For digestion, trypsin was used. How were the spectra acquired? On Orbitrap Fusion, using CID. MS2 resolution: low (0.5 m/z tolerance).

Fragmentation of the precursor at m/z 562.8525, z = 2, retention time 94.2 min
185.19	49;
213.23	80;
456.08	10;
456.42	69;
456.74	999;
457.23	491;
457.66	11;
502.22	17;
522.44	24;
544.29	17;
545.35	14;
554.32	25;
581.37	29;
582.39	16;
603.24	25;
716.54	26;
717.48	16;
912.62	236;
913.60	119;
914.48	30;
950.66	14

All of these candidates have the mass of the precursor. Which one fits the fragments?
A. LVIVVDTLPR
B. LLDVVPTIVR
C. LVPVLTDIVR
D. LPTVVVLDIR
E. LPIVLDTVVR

C, which is LVPVLTDIVR. The b and y ions that match come to 4 for A, 1 for B, 8 for C, 3 for D and 3 for E.

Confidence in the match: 99%
Peak assignments: 716.54 = y6; 912.62 = y8; 456.74 = y8^2; 213.23 = b2; 522.44 = b5; 950.66 = b9; 185.19 = a2; 913.60 = y8 M+1